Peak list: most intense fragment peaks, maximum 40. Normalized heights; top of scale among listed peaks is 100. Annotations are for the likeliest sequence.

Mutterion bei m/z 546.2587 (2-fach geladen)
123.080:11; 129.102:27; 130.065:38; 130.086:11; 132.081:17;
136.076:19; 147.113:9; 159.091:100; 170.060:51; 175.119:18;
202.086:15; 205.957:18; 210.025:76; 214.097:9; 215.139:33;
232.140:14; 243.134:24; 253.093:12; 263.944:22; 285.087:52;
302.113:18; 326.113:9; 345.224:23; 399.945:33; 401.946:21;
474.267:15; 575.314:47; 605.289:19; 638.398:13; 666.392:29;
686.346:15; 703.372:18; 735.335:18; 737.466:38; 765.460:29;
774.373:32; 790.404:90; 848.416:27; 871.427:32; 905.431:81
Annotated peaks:
- imm. W, 159.091
- y1, 175.119
- y2, 232.140
- b2, 302.113
- y3, 345.224
- y4, 474.267
- y5, 575.314
- y6-NH3, 686.346
- y6, 703.372
- y7, 790.404
- y8, 905.431
Candidate: WDSQTELGR
Conf.: almost certain
Elemental formula: C46H70N14O17 | Mass error: -1.4 ppm | Intensity explained: 37% | Bond coverage: 8 of 8 | Protein's organism: Synechocystis sp. | Measured neutral mass: 1090.503 Da | Stretches of unproven order: none

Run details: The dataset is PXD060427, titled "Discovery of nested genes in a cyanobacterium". Organism of origin: Synechocystis sp. PCC 6803. The study combined ribosome profiling and deep proteomics to identify nested genes in the cyanobacterium Synechocystis sp. PCC 6803. FLAG-tagged proteins, including nested-gene products and their host-gene products, with sfGFP-FLAG as control, were expressed from a rhamnose-inducible plasmid and subjected to anti-FLAG co-immunoprecipitation in triplicate. Recorded for this sample: strain: PCC 6803 wild type; material: cells; genotype: wild type carrying rhamnose-inducible FLAG-tagged protein plasmid; medium: CD medium, high-density cultivation; time: 24 h after rhamnose induction; extract: anti-FLAG co-immunoprecipitation eluate. Proteins were cut into peptides with trypsin. Instrument for these spectra: Q Exactive HF. Fragments with a clear isotope pattern were recalculated as singly charged ions.